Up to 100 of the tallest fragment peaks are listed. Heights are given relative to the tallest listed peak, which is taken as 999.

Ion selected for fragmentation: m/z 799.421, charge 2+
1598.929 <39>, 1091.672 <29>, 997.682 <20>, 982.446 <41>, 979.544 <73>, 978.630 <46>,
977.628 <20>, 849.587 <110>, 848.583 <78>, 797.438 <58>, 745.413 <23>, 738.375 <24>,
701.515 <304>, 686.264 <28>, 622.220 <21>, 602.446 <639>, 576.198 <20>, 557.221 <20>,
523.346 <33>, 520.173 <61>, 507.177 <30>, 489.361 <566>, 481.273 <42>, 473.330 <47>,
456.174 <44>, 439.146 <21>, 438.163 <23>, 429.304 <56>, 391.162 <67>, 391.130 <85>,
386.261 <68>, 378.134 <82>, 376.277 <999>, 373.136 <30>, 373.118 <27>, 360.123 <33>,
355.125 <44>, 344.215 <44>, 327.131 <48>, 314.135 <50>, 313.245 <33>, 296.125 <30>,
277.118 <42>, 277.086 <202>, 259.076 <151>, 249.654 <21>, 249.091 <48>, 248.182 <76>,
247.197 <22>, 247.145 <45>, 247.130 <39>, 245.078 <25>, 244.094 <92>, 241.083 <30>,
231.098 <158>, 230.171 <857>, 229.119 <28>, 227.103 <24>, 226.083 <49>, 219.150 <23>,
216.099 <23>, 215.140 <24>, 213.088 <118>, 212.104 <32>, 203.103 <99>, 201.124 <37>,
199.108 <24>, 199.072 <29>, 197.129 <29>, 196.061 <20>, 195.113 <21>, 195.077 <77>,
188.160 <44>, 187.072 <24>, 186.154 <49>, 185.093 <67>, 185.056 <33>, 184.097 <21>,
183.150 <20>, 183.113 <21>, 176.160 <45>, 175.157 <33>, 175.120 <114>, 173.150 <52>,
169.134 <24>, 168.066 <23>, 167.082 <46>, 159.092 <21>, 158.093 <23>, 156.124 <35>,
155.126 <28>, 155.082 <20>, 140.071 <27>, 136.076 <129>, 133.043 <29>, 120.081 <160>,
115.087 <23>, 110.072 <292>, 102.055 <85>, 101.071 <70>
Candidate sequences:
1. TEM(+15.99)ENEFVLIK(+229.16) (confidence 0.99)
Molecular formula: C68[13C]4H117N14[15N]O23S
Intensity explained: 65%
Bond coverage: 9 of 10
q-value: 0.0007
Protein: Keratin, type II cytoskeletal 8 (KRT8, P05787)
Protein positions: 187-197
Protein's organism: Homo sapiens
Residues the ladder does not order: T1-E2
Peak labels: E immonium = 102.06, F immonium = 120.08, a2 = 203.10, b2-H2O = 213.09, int(EN-CO) = 216.10, int(FV-CO) = 219.15, int(EN-H2O) = 226.08, tag ion = 230.17, b2 = 231.10, int(EN) = 244.09, int(FV) = 247.15, int(EM(+15.99)-CO) = 249.09, int(EM(+15.99)-H2O) = 259.08, int(EM(+15.99)) = 277.09, int(EF) = 277.12, b3-CH4SO = 314.14, int(ENE-H2O) = 355.13, b3-H2O = 360.12, int(M(+15.99)EN-H2O) = 373.12, int(ENE) = 373.14, y1 = 376.28, b3 = 378.13, int(M(+15.99)EN) = 391.13, int(NEF) = 391.16, y2 = 489.36, b4 = 507.18, int(EM(+15.99)EN) = 520.17, b5-CH4SO = 557.22, y3 = 602.45, b6-CH4SO = 686.26, y4 = 701.52, y5 = 848.58, y6 = 977.63, y7 = 1091.67

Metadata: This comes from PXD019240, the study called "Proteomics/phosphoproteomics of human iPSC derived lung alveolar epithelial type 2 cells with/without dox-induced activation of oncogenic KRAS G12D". The sample was prepared from Homo sapiens. The sample: strain: iPSC line with NKX2-1 GFP and SFTPC tdTomato reporters; material: iPSC-derived alveolar epithelial type 2 cells; genotype: doxycycline-inducible KRAS G12D in AAVS1; extract: whole proteome; tmt mix: doxycycline vs vehicle. Protein cleavage by trypsin. These spectra were measured on Q Exactive HF-X. Peaks come from MaxQuant's processed lists, in which most multiply charged fragments are given as 1+.